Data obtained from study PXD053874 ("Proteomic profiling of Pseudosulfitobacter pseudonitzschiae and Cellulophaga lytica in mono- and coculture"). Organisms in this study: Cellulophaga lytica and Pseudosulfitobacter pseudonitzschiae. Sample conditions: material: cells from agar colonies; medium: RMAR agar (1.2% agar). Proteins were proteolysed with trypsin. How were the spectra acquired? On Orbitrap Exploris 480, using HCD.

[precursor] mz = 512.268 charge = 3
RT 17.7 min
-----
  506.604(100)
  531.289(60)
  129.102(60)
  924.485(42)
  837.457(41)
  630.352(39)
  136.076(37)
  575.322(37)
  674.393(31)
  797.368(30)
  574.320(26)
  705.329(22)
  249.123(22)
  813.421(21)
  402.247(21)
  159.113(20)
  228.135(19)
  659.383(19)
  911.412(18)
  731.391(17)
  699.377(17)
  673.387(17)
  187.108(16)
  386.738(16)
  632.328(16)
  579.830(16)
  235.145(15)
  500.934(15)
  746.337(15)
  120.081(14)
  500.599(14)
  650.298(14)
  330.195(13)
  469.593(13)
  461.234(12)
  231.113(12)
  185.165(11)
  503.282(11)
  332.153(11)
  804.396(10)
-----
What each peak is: 129.102 [y_1-H2O] | 228.135 [b_2] | 503.282 [y_4] | 632.328 [y_5] | 705.329 [b_6] | 731.391 [y_6] | 804.396 [b_7]
Assignment: INHPNEVVELDQK (0.90)
Mods: none
Molecular formula: C66H107N19O23
Calculated monoisotopic mass: 1533.7787 Da
Explained intensity: 16%
Backbone bonds with an ion: 5 of 12
Protein's organism: Cellulophaga lytica
Precursor neutral mass: 1533.782 Da